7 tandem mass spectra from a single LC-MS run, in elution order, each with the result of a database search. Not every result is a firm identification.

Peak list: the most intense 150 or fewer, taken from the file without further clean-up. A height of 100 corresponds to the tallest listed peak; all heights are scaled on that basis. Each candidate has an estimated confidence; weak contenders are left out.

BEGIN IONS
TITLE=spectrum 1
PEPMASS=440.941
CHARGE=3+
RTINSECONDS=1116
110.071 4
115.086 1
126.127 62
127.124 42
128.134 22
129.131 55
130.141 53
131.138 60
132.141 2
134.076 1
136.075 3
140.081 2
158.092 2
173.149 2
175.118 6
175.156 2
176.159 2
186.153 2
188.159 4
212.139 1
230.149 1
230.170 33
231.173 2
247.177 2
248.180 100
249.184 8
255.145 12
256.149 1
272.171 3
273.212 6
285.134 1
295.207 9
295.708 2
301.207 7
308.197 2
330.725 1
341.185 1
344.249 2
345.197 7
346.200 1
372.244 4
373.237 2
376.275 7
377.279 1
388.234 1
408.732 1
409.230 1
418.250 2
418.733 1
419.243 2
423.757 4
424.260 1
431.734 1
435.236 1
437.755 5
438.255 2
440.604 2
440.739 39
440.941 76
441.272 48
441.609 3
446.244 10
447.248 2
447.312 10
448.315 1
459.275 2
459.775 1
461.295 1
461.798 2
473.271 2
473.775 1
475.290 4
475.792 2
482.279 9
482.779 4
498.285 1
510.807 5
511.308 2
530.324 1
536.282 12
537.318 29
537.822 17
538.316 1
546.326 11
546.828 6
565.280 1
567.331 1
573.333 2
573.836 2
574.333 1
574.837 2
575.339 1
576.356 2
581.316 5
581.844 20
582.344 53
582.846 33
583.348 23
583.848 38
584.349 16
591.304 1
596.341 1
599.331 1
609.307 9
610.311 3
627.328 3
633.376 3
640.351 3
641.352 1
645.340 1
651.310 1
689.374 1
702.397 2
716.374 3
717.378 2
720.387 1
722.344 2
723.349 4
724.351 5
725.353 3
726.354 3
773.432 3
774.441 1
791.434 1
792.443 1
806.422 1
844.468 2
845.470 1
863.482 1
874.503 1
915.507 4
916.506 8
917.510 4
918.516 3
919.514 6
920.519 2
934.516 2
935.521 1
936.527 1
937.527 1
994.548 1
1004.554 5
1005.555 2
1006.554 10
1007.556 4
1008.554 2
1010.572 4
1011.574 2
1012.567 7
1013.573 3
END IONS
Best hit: no peptide assigned

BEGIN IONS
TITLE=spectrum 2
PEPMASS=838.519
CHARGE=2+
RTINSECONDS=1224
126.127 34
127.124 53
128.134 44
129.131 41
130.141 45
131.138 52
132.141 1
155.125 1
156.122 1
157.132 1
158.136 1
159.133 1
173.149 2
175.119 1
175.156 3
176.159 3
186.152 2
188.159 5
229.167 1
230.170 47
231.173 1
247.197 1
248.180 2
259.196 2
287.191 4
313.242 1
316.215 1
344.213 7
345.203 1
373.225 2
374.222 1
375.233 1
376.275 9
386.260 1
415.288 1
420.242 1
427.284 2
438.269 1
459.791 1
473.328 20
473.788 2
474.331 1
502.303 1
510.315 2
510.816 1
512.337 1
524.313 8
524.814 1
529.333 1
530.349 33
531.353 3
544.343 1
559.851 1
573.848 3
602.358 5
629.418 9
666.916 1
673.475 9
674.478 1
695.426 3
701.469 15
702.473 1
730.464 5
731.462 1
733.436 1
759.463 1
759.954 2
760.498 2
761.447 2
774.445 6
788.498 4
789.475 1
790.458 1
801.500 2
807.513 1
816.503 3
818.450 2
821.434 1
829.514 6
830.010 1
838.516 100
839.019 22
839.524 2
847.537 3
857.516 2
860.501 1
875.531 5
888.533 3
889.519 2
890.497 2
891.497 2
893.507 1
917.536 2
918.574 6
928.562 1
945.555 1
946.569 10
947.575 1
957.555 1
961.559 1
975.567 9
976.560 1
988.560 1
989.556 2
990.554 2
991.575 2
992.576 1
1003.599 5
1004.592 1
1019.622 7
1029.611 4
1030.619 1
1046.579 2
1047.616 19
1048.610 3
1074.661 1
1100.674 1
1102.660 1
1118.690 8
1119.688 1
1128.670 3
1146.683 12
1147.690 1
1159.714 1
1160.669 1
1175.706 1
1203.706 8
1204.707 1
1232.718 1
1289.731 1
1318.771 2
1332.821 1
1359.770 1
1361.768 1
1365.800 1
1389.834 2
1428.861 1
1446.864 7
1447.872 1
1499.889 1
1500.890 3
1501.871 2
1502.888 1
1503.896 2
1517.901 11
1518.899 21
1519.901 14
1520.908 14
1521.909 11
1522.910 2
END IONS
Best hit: no reliable match

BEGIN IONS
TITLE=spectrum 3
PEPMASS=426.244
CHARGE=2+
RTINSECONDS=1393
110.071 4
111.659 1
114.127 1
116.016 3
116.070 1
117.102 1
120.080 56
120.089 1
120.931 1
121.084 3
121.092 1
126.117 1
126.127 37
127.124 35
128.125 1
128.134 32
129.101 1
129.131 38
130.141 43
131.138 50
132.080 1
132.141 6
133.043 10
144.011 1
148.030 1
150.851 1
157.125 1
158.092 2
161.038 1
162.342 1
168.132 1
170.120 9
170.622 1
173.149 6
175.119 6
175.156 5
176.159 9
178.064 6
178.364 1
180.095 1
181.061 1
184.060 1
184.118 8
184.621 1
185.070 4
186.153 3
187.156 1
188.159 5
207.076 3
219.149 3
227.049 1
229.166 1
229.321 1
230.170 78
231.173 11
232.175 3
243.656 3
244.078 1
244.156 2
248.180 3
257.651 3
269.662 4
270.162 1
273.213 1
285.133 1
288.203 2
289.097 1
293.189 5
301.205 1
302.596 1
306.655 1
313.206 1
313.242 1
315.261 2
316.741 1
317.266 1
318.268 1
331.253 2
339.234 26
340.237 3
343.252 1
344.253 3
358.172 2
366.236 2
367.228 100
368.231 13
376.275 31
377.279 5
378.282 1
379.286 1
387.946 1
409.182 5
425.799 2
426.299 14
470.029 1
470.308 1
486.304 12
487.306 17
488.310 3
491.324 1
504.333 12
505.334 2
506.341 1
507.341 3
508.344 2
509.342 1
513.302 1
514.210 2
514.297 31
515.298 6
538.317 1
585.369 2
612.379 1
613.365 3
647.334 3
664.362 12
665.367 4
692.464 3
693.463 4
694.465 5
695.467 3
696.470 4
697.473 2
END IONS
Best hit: none found

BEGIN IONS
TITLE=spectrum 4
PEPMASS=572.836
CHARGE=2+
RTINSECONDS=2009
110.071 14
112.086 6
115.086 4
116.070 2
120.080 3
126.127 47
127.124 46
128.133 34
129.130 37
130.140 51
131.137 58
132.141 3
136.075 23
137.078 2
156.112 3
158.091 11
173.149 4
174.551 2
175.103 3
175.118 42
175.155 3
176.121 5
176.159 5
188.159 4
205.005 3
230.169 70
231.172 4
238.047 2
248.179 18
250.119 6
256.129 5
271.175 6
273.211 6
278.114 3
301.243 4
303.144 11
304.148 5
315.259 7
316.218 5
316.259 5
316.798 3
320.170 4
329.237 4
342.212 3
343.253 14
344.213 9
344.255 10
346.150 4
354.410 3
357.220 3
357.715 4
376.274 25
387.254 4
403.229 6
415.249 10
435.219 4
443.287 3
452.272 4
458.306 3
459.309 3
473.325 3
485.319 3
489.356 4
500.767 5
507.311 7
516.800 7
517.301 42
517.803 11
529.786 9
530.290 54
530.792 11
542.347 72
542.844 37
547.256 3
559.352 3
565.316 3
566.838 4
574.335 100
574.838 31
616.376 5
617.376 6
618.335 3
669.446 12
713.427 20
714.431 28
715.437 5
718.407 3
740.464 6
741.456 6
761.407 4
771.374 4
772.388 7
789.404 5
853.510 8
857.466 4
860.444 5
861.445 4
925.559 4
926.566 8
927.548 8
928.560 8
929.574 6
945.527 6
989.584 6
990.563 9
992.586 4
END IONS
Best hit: no reliable match

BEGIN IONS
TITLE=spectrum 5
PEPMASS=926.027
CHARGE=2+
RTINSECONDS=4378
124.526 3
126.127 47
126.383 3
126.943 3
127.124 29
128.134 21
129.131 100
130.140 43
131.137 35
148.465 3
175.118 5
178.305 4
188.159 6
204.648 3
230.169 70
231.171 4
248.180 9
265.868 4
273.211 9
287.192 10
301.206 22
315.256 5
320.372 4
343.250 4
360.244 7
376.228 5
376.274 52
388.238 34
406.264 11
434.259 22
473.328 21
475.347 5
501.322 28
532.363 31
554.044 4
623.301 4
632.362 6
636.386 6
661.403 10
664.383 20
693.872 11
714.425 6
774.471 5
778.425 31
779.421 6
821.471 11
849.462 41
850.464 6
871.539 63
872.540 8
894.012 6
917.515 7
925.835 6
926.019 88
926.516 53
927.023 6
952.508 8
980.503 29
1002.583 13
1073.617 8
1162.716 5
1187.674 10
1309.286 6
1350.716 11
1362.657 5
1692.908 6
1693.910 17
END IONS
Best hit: not identified

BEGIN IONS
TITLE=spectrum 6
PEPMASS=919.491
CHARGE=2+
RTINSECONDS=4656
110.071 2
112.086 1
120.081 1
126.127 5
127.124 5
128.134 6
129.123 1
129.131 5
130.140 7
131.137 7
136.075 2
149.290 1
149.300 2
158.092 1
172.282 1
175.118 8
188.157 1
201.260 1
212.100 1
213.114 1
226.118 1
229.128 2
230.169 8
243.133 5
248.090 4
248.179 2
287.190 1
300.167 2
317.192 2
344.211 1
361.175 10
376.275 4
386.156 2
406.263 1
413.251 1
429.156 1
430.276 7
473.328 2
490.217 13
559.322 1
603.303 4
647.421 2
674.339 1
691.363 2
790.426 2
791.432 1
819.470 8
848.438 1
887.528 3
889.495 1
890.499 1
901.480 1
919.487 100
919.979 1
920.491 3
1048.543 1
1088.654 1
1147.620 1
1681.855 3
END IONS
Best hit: not identified

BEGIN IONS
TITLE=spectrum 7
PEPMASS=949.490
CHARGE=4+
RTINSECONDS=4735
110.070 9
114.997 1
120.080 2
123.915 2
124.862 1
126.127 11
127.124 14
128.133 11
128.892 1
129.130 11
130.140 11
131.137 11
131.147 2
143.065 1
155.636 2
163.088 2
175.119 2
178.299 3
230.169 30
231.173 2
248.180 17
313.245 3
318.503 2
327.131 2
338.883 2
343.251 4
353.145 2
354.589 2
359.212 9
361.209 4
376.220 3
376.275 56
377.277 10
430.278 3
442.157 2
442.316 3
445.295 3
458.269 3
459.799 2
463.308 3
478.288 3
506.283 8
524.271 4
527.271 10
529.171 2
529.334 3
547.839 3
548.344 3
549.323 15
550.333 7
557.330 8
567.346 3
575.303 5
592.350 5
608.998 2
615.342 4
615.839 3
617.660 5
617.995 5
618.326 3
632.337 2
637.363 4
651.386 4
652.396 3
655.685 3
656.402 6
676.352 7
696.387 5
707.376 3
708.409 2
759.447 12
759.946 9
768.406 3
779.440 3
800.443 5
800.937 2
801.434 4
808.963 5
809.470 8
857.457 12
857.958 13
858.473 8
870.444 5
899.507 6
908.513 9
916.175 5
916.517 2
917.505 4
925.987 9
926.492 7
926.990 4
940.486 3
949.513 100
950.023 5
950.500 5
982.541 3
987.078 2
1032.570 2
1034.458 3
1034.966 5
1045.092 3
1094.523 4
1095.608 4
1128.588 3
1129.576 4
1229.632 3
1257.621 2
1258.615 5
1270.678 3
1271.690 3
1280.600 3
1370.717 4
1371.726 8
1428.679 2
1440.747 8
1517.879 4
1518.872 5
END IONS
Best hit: not identified

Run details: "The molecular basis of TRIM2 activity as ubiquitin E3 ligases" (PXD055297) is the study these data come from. Species listed for the study: Homo sapiens and Mus musculus. The sample: method: TMT isobaric labelling, high pH reversed-phase fractionation, nanoLC-MS/MS DDA; fraction: fraction 3. Protein cleavage by trypsin. Fragment ions were generated by HCD.